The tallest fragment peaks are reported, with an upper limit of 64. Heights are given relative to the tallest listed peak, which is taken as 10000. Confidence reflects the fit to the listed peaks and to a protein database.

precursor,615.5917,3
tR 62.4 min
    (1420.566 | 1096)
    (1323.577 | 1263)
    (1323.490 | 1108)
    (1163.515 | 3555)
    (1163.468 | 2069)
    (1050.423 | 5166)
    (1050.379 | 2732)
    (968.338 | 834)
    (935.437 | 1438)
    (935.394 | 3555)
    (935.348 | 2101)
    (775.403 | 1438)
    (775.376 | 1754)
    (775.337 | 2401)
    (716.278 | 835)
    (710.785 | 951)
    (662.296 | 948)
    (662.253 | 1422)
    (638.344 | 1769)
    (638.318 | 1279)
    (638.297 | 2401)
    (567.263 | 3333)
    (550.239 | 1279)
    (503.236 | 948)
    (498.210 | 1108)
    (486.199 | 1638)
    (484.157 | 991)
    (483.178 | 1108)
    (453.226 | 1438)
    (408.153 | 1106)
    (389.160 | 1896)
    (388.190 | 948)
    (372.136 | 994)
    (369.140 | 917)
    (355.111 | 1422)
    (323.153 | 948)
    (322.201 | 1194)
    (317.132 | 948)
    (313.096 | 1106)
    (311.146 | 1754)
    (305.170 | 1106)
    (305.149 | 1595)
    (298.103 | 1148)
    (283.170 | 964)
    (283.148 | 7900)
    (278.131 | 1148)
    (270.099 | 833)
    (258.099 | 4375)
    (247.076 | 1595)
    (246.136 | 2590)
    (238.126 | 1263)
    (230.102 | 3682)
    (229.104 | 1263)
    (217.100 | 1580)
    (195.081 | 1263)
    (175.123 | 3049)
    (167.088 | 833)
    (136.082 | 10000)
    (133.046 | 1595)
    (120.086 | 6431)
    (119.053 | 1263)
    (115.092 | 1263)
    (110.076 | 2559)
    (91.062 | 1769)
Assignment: YFNPC[+57.0215]IDC[+57.0215]HANMFR - near certain
Chemical formula: C80H113N23O22S3; Monoisotopic mass: 1843.7593 Da; Error: -3.2 ppm; Backbone bonds with an ion: 11 of 13; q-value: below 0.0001; Measured neutral mass: 1843.753 Da
Marked peaks:
  283.15 a2
  1050.42 y8
  935.39 y7
  1163.52 y9
  567.26 y4
  175.12 y1
  311.15 b2
  775.38 y6
  486.20 int(PC[+57.0215]ID)
  133.05 Imm-C(cam)
  453.23 y3
  662.25 y10 2+
  550.24 y4-NH3
  638.32 y5
  1323.58 y10
  483.18 int(C[+57.0215]HAN)
  305.17 y2-NH3
  408.15 b3-NH3
  1420.57 y11
  372.14 int(NPC[+57.0215])
  484.16 int(DC[+57.0215]HA)
  710.79 y11 2+
  317.13 int(ANM)
  388.19 y6 2+
  369.14 int(C[+57.0215]HA)

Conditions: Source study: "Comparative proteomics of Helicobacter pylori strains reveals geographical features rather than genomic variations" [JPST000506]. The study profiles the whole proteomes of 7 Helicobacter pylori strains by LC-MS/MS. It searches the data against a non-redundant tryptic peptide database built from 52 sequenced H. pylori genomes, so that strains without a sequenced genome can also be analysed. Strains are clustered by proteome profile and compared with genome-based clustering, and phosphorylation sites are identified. Experimental condition: organism: Helicobacter pylori. Digestion: trypsin.